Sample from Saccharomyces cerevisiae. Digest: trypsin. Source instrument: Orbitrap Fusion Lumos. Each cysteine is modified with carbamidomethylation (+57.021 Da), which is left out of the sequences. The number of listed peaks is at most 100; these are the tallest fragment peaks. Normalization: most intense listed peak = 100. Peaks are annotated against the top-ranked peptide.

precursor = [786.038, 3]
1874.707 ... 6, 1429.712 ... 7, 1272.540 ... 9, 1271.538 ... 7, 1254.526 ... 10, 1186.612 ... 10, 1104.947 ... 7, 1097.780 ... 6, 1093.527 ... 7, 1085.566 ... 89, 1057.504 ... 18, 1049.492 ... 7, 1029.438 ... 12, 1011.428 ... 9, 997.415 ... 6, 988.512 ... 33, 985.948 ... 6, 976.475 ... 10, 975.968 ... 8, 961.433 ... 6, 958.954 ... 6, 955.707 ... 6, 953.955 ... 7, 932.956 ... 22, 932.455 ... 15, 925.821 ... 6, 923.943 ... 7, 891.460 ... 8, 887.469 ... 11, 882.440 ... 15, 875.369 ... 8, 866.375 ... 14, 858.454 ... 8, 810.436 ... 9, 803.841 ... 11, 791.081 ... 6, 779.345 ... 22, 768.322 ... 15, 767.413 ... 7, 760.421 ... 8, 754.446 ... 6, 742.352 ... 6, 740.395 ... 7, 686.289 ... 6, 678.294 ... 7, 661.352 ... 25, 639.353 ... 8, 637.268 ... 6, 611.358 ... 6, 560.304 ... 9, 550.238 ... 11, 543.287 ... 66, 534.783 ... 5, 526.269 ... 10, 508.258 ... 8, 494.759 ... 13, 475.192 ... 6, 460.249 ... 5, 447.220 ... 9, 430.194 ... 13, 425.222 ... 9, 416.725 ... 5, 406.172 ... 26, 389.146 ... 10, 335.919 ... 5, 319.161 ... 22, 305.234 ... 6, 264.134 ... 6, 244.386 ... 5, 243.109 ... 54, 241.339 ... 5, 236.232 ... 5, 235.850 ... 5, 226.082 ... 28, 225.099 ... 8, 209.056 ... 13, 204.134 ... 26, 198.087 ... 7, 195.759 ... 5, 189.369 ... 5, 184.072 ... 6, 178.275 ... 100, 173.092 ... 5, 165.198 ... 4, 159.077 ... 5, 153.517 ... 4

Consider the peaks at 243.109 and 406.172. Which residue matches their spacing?
Observed 163.063, residue mass 163.063, matched to tyrosine (Y).

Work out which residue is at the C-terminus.
K = lysine.

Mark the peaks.
y2 204.13, y3 319.16, y4 447.22, y5 560.30, y6 661.35, y7 760.42, y8 891.46, y9 988.51, y9 2+ 494.76, y10 1085.57, y10 2+ 543.29, y11 1186.61, y17 2+ 932.46, y18 2+ 975.97, y19 2+ 1057.50, b2 243.11, b3 406.17, b11 1271.54, y4-NH3 430.19, y17-NH3 2+ 923.94, b2-H2O 225.10, b2-NH3 226.08, b3-NH3 389.15, b4-H2O 475.19, b6-H2O 686.29, int PPMV 425.22, int PPMVT 526.27, int PNSHN 550.24, int PPMVTI 639.35, int PNSHNQ 678.29, y17 2+ isotope 932.96, y18 2+ isotope 976.48, b11 isotope 1272.54

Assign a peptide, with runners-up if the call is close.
{"NQYSPNSHNQTPPMVTIQN[Deamidated]GK": "99%"}